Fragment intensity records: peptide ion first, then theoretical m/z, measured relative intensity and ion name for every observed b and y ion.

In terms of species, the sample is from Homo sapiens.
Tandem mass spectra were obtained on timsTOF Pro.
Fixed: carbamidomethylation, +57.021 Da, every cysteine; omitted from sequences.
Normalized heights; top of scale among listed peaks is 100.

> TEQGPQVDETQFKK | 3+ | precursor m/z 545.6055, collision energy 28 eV
1276.6532	12.6 = y11
1219.6317	12.6 = y10
1122.5790	28.7 = y9
994.5204	62.3 = y8
895.4520	19.2 = y7
855.3843	40.7 = b8
780.4250	34.1 = y6
767.3808	25.1 = y13(2+)
702.8595	62.9 = y12(2+)
651.3824	23.4 = y5
641.2889	27.0 = b6
638.8303	42.5 = y11(2+)
610.3195	100.0 = y10(2+)
550.3348	29.3 = y4
448.2296	29.3 = y7(2+)
422.2762	78.5 = y3
416.1776	19.2 = b4
359.1561	44.9 = b3
275.2078	25.1 = y2

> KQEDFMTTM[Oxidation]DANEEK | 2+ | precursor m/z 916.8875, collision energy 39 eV
1243.4969	62.0 = b10
1185.4762	52.1 = y10
1128.4700	31.0 = b9
1054.4358	31.0 = y9
981.4346	83.1 = b8
953.3881	53.5 = y8
852.3404	43.7 = y7
779.3392	43.7 = b6
705.3050	64.8 = y6
648.2988	40.8 = b5
590.2780	71.8 = y5
519.2409	81.7 = y4
501.2303	100.0 = b4
405.1980	67.6 = y3
257.1608	70.4 = b2

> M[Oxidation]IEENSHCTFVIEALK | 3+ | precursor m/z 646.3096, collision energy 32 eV
1080.5758	51.1 = y9
920.5452	55.7 = y8
895.4431	86.4 = y15(2+)
838.9011	100.0 = y14(2+)
819.4975	26.1 = y7
774.3798	55.7 = y13(2+)
672.4291	67.0 = y6
652.8370	55.7 = y11(2+)
609.3210	80.7 = y10(2+)
573.3607	43.2 = y5
509.1919	67.0 = b8(2+)
460.2766	77.3 = y4
331.2340	40.9 = y3
261.1267	26.1 = b2

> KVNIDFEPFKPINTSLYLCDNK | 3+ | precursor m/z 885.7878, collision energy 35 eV
1437.7042	47.8 = y12
1264.1305	24.8 = y21(2+)
1255.1252	44.2 = b21(2+)
1227.5674	46.0 = y10
1218.6517	52.2 = b10
1198.1038	45.1 = b20(2+)
1157.5748	20.3 = y19(2+)
1113.5245	23.9 = y9
1101.0328	31.0 = y18(2+)
1090.5568	36.3 = b9
1043.5193	33.6 = y17(2+)
1012.4768	60.2 = y8
969.9851	72.6 = y16(2+)
943.4883	27.4 = b8
925.4448	40.7 = y7
905.4638	64.6 = y15(2+)
846.4356	37.2 = b7
822.4432	26.5 = b14(2+)
812.3607	18.6 = y6
783.4033	46.0 = y13(2+)
719.3558	100.0 = y12(2+)
717.3930	9.7 = b6
714.8979	62.0 = b12(2+)
649.2974	54.9 = y5
609.8295	62.0 = b10(2+)
570.3246	72.6 = b5
536.2133	45.1 = y4
455.2976	61.1 = b4
342.2136	56.6 = b3
261.1557	72.6 = y2

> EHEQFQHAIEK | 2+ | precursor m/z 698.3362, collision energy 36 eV
1129.5636	29.5 = y9
1007.4330	6.4 = b8
872.4625	27.6 = y7
799.3369	21.8 = b6
725.3940	32.7 = y6
671.2784	19.2 = b5
597.3355	6.4 = y5
524.2100	64.7 = b4
460.2766	59.0 = y4
396.1514	100.0 = b3
389.2395	29.5 = y3
276.1554	42.9 = y2
267.1088	44.9 = b2